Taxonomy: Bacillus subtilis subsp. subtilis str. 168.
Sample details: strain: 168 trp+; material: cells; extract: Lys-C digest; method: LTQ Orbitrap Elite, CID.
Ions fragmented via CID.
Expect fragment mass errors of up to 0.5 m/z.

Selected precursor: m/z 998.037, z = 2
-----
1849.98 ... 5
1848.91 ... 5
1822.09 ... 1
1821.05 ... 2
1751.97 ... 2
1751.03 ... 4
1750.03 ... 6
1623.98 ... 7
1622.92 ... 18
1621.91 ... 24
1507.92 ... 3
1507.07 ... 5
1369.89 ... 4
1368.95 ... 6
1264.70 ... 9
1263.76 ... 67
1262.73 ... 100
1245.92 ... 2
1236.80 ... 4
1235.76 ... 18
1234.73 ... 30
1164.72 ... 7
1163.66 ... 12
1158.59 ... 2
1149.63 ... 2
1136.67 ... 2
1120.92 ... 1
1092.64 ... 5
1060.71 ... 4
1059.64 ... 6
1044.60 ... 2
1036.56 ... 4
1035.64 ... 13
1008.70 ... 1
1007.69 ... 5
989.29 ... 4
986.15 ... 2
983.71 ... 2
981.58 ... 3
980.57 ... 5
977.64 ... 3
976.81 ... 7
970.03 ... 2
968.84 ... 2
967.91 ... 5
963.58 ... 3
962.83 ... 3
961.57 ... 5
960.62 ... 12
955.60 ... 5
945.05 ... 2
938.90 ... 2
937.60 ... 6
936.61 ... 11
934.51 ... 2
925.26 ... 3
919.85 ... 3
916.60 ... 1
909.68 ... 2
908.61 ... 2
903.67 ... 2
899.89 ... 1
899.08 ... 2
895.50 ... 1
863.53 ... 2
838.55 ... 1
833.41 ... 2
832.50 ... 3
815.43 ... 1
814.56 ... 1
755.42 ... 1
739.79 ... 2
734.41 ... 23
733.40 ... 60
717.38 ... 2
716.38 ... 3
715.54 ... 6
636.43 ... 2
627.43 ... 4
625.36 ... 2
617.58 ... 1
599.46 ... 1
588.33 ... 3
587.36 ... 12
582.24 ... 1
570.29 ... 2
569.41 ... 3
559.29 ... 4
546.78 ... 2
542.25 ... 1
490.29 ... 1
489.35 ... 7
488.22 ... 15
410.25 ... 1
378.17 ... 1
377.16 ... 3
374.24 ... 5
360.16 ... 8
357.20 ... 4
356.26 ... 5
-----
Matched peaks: y3 (374.24); y4 (489.35); y5 (636.43); y6 (733.40); y7 (832.50); y8 (903.67); y9 (960.62); y10 (1059.64); y13 (1368.95); b6 (627.43); b9 (936.61); b10 (1035.64); b11 (1092.64); b12 (1163.66); b13 (1262.73); b16 (1621.91); b17 (1750.03); b18 (1848.91); y6-H2O (715.54); a9 (908.61); a10 (1007.69); a13 (1234.73); precursor-H2O²⁺ (989.29); y4 M+1 (490.29); y6 M+1 (734.41); b9 M+1 (937.60); y9 M+1 (961.57); b10 M+1 (1036.56); y10 M+1 (1060.71); b12 M+1 (1164.72); b13 M+1 (1263.76); y13 M+1 (1369.89); b16 M+1 (1622.92); b17 M+1 (1751.03); b18 M+1 (1849.98)
Rank 1: (-17.03)-QSGQSRPLVVGAVPFDQVK
Confidence: confident, 99%
Modified residues: cyclisation to pyroglutamate on the N-terminus | Calculated mass: 1994.0585 Da | Explained intensity: 70%